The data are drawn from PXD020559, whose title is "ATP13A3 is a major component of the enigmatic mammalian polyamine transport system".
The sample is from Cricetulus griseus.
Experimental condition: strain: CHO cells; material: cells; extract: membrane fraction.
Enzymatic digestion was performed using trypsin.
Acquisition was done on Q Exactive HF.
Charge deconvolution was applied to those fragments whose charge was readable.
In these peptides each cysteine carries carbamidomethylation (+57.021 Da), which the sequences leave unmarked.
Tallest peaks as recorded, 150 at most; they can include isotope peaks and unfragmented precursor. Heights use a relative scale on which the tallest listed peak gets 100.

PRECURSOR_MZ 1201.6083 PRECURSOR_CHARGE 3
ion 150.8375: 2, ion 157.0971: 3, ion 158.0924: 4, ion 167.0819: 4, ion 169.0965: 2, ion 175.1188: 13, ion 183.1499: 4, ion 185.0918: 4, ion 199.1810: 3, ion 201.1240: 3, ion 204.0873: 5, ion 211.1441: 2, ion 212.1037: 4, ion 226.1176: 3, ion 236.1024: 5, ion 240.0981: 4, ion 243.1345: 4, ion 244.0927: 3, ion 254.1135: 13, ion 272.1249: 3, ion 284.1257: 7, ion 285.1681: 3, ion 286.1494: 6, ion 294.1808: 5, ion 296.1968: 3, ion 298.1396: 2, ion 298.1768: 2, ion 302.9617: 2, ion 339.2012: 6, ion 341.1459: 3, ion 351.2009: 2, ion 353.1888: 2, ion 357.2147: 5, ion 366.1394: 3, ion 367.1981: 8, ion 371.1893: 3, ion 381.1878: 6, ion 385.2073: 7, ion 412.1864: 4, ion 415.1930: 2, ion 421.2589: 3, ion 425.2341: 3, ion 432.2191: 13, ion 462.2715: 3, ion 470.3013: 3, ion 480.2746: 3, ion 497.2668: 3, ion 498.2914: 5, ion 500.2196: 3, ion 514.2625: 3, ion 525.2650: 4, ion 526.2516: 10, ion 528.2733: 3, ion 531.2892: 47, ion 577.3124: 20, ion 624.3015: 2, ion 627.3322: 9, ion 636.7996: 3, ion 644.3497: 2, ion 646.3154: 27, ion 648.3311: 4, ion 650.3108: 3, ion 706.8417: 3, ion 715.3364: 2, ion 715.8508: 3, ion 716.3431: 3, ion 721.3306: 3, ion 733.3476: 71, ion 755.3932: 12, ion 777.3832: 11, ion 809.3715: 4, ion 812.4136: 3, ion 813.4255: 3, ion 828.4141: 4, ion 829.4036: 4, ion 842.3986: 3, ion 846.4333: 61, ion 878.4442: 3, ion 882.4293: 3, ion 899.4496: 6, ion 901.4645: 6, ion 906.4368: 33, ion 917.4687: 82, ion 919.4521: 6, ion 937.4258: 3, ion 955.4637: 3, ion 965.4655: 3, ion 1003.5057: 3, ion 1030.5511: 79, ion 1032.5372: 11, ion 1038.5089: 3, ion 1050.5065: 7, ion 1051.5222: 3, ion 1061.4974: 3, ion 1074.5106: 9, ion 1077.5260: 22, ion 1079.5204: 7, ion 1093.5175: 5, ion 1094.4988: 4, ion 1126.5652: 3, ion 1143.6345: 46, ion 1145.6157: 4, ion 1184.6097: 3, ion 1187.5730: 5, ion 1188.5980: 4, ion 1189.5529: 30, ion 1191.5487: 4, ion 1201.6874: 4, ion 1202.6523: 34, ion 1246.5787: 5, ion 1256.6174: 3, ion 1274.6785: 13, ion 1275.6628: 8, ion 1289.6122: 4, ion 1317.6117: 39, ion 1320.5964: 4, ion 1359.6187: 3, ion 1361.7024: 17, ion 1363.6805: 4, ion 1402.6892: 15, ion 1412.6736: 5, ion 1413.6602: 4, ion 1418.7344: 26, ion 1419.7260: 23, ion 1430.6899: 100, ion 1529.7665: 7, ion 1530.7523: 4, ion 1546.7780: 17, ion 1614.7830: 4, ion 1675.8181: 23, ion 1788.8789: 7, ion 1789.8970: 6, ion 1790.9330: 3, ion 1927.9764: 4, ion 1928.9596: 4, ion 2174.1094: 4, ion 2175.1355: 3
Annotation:
175.1188	y(1) +R
432.2191	y(3) +EQ
531.2892	y(4) +V
646.3154	y(5) +D
733.3476	y(6) +S
846.4333	y(7) +L
917.4687	y(8) +A
1030.5511	y(9) +L
1143.6345	y(10) +I
1274.6785	y(11) +M
1361.7024	y(12) +S
1418.7344	y(13) +G
1546.7780	y(14) +Q
1675.8181	y(15) +E
381.1878	b(4)
777.3832	b(8)
906.4368	b(9) +E
1074.5106	b(11) +PA
1189.5529	b(12) +D
1246.5787	b(13) +G
1317.6117	b(14) +A
1430.6899	b(15) +L
715.8508	b(15)²⁺
1614.7830	b(17) +PS
1927.9764	b(20) +SLL
158.0924	y(1)-NH3
285.1681	y(2)-H2O
286.1494	y(2)-NH3
415.1930	y(3)-NH3
514.2625	y(4)-NH3
715.3364	y(6)-H2O
828.4141	y(7)-H2O
829.4036	y(7)-NH3
899.4496	y(8)-H2O
1529.7665	y(14)-NH3
1256.6174	y(24)-NH3²⁺
226.1176	b(3)-H2O
650.3108	b(14)-H2O²⁺
1412.6736	b(15)-H2O
706.8417	b(15)-H2O²⁺
842.3986	b(18)-H2O²⁺
1289.6122	a(14)
1402.6892	a(15)
157.0971	internal-PS-CO
167.0819	internal-PS-H2O
169.0965	internal-PA
183.1499	internal-LP-CO
185.0918	internal-PS
201.1240	internal-SL
211.1441	internal-LP
243.1345	internal-LE
244.0927	internal-ADG
254.1135	internal-PSS-H2O
272.1249	internal-PSS
284.1257	internal-PAD
298.1396	internal-EPA
298.1768	internal-LPS
339.2012	internal-GALP
341.1459	internal-PADG
371.1893	internal-LEQ
385.2073	internal-LPSS
498.2914	internal-PSSLL
525.2650	internal-PADGAL
526.2516	internal-PGLEE
627.3322	internal-PSSLLE
1419.7260	y(13) 13C
Top candidate: ATAHPGLEEPADGALPSSLLEQGSMILALSDVEQR (99%)
PTMs: none
Formula: C154H252N42O55S
Mass error: +2.7 ppm
Matched intensity: 74%
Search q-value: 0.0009
Measured neutral mass: 3601.803 Da
Order taken from the database: A1-H4, P5-E8, P10-A11, P16-S17, S18-L20, E33-Q34